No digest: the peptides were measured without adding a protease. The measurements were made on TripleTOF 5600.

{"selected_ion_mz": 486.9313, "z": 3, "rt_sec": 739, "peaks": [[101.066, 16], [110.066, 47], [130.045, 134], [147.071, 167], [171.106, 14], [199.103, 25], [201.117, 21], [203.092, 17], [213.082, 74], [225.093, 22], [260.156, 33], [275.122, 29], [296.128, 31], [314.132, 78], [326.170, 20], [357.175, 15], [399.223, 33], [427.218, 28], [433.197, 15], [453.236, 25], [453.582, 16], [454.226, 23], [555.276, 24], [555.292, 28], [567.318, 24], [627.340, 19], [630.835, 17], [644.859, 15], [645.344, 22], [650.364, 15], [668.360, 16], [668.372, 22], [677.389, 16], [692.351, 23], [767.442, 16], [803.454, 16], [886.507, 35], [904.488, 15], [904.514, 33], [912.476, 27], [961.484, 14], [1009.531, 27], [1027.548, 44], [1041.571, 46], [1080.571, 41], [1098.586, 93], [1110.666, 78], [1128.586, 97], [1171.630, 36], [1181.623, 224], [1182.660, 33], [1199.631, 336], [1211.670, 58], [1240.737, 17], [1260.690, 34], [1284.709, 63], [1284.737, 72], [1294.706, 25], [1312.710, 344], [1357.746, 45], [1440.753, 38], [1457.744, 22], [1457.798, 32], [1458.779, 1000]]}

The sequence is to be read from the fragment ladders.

For the precursor at m/z 486.9313 in charge state 3+, the neutral mass is 1457.772 Da.

y series, C-terminal end first, starting from the mass of water plus a proton (19.018):
y1 147.071: +128.053 = Q
y2 260.156: +113.085 = L/I
y? 555.292: +295.136 = an open gap
y? 692.351: +137.059 = H
y? 1260.690: +568.339 = an open gap
y? 1357.746: +97.056 = P
Last y ion to whole peptide (MH+): 101.03 = T

For the b series, read from the N-terminus and start from a proton (1.007):
b2 199.103: +198.096 = perhaps P + T (order unknown)
b3 314.132: +115.029 = D
b4 427.218: +113.086 = L/I
b5 555.276: +128.058 = Q
b6 668.360: +113.084 = L/I
b7 767.442: +99.082 = V
b8 904.488: +137.046 = H
b10 1128.586: +224.098 = perhaps H + S (order unknown)
b11 1199.631: +71.045 = A
b12 1312.710: +113.079 = L/I
From the last b ion to the whole peptide (MH+ - H2O): 128.06 = Q

These singly charged ions give only part of the sequence: TPDLQLVH[224.098 Da]ALQ. Mass does not tell L from I, so L stands for either.

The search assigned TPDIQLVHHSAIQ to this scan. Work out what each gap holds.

HS weighs 224.091, for the gap of 224.098.
Its calculated mass is 1457.763 Da, and the precursor gives 1457.772.

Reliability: 99%
Peaks accounted for: 130.05 = y1-NH3+; 147.07 = y1+; 171.11 = a2+; 199.10 = b2+; 260.16 = y2+; 275.12 = internal HH; 296.13 = b3-H2O+; 314.13 = b3+; 326.17 = internal PDI; 357.18 = internal DIQ; 399.22 = a4+; 427.22 = b4+; 433.20 = internal HHSA; 454.23 = internal PDIQ; 555.28 = b5+; 555.29 = y5+; 567.32 = internal PDIQL; 630.84 = y11++; 650.36 = b6-H2O+; 668.36 = b6+; 692.35 = y6+; 767.44 = b7+; 886.51 = b8-H2O+; 904.49 = b8+; 1041.57 = b9+; 1128.59 = b10+; 1171.63 = a11+; 1181.62 = b11-H2O+; 1199.63 = b11+; 1260.69 = y11+; 1284.71 = a12+; 1294.71 = b12-H2O+; 1312.71 = b12+; 1357.75 = y12+; 1458.78 = precursor+